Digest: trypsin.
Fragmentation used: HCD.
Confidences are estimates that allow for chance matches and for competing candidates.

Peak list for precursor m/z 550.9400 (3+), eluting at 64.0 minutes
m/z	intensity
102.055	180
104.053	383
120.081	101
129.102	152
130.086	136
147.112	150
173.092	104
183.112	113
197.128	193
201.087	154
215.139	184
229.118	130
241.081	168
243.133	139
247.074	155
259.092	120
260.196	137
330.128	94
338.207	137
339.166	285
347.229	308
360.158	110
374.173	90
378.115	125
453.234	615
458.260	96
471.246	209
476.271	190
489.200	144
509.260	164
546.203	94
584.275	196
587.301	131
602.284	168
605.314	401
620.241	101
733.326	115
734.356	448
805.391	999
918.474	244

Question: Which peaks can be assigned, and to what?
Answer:
a1: 102.055
immonium M: 104.053
y1-H2O: 129.102
y1-NH3: 130.086
y1: 147.112
internal AE-CO: 173.092
internal AE: 201.087
a2: 215.139
internal LD: 229.118
internal EE-H2O: 241.081
b2: 243.133
internal DM: 247.074
internal EE: 259.092
y2: 260.196
internal AEE: 330.128
b3-H2O: 338.207
y3: 347.229
internal LDM: 360.158
internal DMM: 378.115
b4-H2O: 453.234
y4-H2O: 458.260
b4: 471.246
y4: 476.271
b5-H2O: 584.275
y5-H2O: 587.301
b5: 602.284
y5: 605.314
b6: 733.326
y6: 734.356
y7: 805.391
y8: 918.474

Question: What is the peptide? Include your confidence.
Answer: ELLDMMIAEEESLK
Assignment confidence: very likely

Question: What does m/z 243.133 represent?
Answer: m/z 243.133 is identified as b2, representing the first 2 residues (EL), charge 1+.

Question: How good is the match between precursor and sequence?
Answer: The error is +5.4 ppm relative to the theoretical m/z of 550.9370.